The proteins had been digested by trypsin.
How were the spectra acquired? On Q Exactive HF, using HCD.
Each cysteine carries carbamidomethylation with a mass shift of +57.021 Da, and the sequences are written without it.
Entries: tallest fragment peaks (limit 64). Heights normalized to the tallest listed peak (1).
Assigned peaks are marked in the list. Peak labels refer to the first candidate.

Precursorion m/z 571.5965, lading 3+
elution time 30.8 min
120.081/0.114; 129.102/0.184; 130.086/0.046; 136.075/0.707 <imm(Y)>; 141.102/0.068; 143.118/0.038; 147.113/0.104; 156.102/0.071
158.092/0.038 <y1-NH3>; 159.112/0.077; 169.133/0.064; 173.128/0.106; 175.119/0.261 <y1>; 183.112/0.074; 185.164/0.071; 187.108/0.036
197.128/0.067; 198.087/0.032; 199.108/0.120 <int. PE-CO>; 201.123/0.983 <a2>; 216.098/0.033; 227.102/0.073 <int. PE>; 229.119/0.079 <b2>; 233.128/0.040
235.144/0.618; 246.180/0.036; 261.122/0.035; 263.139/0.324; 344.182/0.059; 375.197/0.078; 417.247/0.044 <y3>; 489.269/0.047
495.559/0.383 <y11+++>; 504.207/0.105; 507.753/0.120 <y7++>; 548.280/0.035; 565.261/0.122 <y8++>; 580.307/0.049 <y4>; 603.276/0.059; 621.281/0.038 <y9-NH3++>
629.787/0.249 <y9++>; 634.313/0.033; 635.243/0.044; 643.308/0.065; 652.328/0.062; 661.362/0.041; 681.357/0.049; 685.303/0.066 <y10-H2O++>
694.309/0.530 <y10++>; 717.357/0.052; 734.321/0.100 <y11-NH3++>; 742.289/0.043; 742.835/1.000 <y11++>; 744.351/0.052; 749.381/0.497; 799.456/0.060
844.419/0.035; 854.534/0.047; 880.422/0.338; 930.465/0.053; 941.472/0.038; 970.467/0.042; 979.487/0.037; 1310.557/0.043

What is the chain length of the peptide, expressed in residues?
It contains 13 residues.

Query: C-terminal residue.
R (arginine).

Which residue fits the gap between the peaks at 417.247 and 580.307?
A gap of 163.060 fits tyrosine (Y), residue mass 163.063.

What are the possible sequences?
1. DIPEEDRDYYLER, 0.99